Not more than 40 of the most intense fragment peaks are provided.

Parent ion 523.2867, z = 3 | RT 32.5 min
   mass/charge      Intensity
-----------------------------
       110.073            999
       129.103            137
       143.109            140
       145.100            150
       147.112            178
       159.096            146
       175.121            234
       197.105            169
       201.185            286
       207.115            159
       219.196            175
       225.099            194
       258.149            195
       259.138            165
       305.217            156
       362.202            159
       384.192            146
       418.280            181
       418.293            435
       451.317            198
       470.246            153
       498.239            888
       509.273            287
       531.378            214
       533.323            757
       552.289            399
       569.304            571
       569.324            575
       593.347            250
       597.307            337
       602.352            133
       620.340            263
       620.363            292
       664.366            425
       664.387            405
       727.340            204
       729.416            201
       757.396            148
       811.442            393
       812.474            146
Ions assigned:
110.073: imm. H
175.121: y1
259.138: y2-NH3
305.217: intact tag
418.293: b1
509.273: y9-H2O++
533.323: b2
593.347: y5
602.352: b3-H2O
620.363: b3
664.387: y6
811.442: y7
Likeliest peptide: [iTRAQ8plex]-LDSHFAGLFTR, firm
Modifications: an iTRAQ 8-plex tag on the N-terminus
Calculated mass: 1566.8461 Da
Precursor error: -5.0 ppm
Explained intensity: 39%
Bonds covered: 7 of 10
Protein: Tripartite motif containing 47 (TRIM47, A0ABI8AFU9)
Position in protein: 653-663
Species: Felis catus
Measured neutral mass: 1566.838 Da

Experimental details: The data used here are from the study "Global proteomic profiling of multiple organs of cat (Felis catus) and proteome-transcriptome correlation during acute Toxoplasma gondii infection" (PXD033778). The sample material stems from Felis catus. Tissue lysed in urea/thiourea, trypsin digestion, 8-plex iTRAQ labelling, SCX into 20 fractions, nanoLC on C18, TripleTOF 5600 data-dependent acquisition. Sample details: time: 7 days post-infection. Protease: trypsin. The mass spectrometer used for acquisition was TripleTOF 5600.